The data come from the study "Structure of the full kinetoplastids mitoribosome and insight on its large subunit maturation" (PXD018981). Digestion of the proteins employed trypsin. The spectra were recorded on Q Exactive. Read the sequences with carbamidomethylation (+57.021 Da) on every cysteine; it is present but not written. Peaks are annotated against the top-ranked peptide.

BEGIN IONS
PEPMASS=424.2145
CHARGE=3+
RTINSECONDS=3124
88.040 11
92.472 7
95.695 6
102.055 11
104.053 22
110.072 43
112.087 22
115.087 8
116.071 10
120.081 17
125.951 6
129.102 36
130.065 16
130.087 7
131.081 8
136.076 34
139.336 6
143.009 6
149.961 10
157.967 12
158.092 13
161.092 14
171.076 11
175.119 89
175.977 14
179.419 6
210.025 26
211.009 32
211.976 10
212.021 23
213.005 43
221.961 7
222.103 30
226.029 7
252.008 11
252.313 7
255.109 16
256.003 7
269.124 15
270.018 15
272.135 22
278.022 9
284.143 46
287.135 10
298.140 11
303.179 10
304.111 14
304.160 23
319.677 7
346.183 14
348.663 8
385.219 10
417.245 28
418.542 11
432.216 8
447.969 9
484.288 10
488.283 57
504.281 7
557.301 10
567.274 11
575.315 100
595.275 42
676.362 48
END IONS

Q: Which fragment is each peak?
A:
a1: 88.040
imm E: 102.055
imm H: 110.072
imm R-NH3: 112.087
y1-NH3: 158.092
y1: 175.119
b2-NH3: 255.109
b2: 272.135
y2-NH3: 287.135
b4++: 298.140
y2: 304.160
b5++: 348.663
y3: 417.245
precursor-NH3+++: 418.542
y4: 488.283
y5-H2O: 557.301
a4: 567.274
y5: 575.315
b4: 595.275
y6: 676.362

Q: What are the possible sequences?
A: DRWHTSALER
Certainty: 99%
Lower-ranked matches: none

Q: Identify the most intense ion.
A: The m/z 575.315 peak is y5, meaning the last 5 residues (SALER), charge 1+.

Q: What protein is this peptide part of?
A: Enoyl-CoA hydratase/isomerase domain-containing protein (LtaPh_3633800, A0A640KUU3, Leishmania tarentolae), residues 504 to 513.

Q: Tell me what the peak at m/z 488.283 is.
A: The peak at m/z 488.283 is the ion y4, which here means the last 4 residues (ALER), charge 1+.

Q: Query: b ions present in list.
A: b2, b4 and b5.